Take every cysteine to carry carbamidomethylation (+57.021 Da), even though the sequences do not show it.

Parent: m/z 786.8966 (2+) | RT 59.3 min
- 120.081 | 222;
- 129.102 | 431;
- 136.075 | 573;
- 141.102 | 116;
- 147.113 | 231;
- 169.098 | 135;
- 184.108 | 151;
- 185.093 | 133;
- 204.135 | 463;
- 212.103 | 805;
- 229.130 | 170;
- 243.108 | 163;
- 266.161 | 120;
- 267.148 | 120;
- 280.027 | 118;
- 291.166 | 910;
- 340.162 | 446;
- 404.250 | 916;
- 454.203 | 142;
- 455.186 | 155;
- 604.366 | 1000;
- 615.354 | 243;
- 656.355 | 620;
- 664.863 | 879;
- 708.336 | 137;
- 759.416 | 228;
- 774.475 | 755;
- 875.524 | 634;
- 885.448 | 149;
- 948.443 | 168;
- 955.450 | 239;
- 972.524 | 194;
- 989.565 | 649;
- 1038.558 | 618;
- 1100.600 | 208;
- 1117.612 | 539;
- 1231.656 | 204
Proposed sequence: EDPNQNTGISILSGK (confident)
Chemical formula: C65H109N19O26; Cleavages seen: 11 of 14; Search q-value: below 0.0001; Protein: Pectinesterase (LOC101266668, A0A3Q7I7I1); Position in protein: 431-445; Protein's organism: Solanum lycopersicum; Precursor neutral mass: 1571.779 Da
Labelled peaks:
| m/z | ion |
|---|---|
| 129.102 | y1-18 |
| 147.113 | y1 |
| 184.108 | internal PN-28 |
| 204.135 | y2 |
| 212.103 | internal PN |
| 243.108 | internal NQ |
| 291.166 | y3 |
| 340.162 | internal PNQ |
| 404.250 | y4 |
| 454.203 | internal PNQN |
| 455.186 | internal DPNQ |
| 604.366 | y6 |
| 656.355 | y13-17(2+) |
| 664.863 | y13(2+) |
| 774.475 | y8 |
| 875.524 | y9 |
| 972.524 | y10-17 |
| 989.565 | y10 |
| 1100.600 | y11-17 |
| 1117.612 | y11 |
| 1231.656 | y12 |

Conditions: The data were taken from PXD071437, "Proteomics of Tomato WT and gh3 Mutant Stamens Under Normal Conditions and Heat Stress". The sample comes from Solanum lycopersicum. Experimental condition: strain: Micro-Tom; material: stamens from 10 mm floral buds. Peptides were produced with trypsin as the protease. MS used: Q Exactive.